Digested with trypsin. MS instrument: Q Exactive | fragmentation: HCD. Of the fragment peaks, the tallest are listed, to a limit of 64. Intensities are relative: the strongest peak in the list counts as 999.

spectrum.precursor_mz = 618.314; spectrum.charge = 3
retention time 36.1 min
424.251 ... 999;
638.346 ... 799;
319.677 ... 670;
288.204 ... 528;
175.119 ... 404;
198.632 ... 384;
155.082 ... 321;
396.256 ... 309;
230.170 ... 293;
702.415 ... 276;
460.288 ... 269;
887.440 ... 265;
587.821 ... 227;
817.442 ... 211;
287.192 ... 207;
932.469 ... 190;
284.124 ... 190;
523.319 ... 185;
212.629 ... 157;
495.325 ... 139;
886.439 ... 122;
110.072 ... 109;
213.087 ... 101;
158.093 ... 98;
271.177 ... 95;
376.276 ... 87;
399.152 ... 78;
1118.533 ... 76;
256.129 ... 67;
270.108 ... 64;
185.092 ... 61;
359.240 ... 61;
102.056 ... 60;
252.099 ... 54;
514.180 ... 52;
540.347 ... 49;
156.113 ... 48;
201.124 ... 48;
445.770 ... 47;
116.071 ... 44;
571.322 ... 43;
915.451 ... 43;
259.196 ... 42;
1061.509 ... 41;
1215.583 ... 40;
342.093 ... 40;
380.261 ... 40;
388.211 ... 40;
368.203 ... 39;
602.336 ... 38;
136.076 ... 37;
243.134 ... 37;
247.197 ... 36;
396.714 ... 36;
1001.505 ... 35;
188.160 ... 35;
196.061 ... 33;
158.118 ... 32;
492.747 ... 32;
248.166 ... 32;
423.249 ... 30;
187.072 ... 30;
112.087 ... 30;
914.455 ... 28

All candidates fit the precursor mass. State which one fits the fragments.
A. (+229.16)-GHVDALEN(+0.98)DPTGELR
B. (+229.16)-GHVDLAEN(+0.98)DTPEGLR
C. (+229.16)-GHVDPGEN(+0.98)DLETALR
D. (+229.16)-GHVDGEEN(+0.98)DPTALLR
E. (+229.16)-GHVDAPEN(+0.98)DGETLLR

Candidate C.

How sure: 0.99
Interpreted peaks: {"immonium E": 102.056, "immonium H": 110.072, "immonium R-NH3": 112.087, "int PG": 155.082, "y1-NH3": 158.093, "y1": 175.119, "int DP-CO": 185.092, "int GE": 187.072, "b2^2": 212.629, "int DP": 213.087, "whole tag": 230.170, "int LE": 243.134, "a1": 259.196, "int DPG": 270.108, "y2-NH3": 271.177, "int PGE": 284.124, "b1": 287.192, "y2": 288.204, "b4^2": 319.677, "y3": 359.240, "b5^2": 368.203, "a2": 396.256, "b6^2": 396.714, "int DPGE": 399.152, "b2": 424.251, "y4": 460.288, "a3": 495.325, "int PGEN(+0.98)D": 514.180, "b3": 523.319, "y5-H2O": 571.322, "b4": 638.346, "y6": 702.415, "y7": 817.442, "y8-H2O": 914.455, "y8": 932.469, "y9": 1061.509, "y10": 1118.533, "y11": 1215.583}